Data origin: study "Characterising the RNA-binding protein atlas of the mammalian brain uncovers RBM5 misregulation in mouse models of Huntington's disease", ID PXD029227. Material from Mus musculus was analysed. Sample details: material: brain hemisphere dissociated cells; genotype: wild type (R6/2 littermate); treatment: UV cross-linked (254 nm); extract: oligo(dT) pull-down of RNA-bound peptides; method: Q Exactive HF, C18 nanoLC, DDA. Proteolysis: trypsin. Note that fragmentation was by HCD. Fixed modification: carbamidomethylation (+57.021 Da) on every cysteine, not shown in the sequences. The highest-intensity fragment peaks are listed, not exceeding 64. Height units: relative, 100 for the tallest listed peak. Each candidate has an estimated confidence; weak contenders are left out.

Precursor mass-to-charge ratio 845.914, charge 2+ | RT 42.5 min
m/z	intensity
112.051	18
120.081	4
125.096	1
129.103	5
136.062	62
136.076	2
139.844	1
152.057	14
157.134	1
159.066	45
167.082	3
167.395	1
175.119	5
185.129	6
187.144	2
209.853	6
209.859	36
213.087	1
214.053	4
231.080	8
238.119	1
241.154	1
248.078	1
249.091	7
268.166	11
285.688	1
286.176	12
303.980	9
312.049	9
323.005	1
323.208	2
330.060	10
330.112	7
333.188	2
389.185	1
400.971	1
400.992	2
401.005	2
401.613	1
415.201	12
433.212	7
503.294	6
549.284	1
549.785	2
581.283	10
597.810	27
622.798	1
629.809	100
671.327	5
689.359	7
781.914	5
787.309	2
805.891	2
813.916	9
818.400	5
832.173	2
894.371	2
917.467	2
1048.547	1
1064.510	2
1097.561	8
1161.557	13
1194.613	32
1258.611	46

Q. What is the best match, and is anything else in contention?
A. LATM(ox)PPM(ox)VEGEGLASR
Confidence: near certain, 99%
Alternatives: none

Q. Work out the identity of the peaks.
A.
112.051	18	?
120.081	4	?
125.096	1	?
129.103	5	?
136.062	62	?
136.076	2	?
139.844	1	?
152.057	14	?
157.134	1	a2+
159.066	45	?
167.082	3	?
167.395	1	?
175.119	5	y1+
185.129	6	b2+
187.144	2	?
209.853	6	?
209.859	36	?
213.087	1	?
214.053	4	?
231.080	8	internal-TM(ox)-H2O
238.119	1	?
241.154	1	?
248.078	1	?
249.091	7	internal-TM(ox)
268.166	11	b3-H2O+
285.688	1	?
286.176	12	b3+
303.980	9	?
312.049	9	?
323.005	1	?
323.208	2	?
330.060	10	?
330.112	7	?
333.188	2	y3+
389.185	1	?
400.971	1	?
400.992	2	?
401.005	2	?
401.613	1	?
415.201	12	b4-H2O+
433.212	7	b4+
503.294	6	y5+
549.284	1	y11-CH4SO++
549.785	2	y11-CH4SO++ isotope
581.283	10	y11++
597.810	27	y12-CH4SO++
622.798	1	?
629.809	100	y12++
671.327	5	?
689.359	7	y7+
781.914	5	?
787.309	2	?
805.891	2	?
813.916	9	precursor-CH4SO++
818.400	5	y8+
832.173	2	?
894.371	2	?
917.467	2	y9+
1048.547	1	?
1064.510	2	y10+
1097.561	8	y11-CH4SO+
1161.557	13	y11+
1194.613	32	y12-CH4SO+
1258.611	46	y12+

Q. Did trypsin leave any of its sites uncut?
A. None present.

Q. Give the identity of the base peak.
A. You are looking at y12++ at m/z 629.809, which corresponds to the last 12 residues (PPMVEGEGLASR), charge 2+.

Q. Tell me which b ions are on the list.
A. b2, b3 and b4.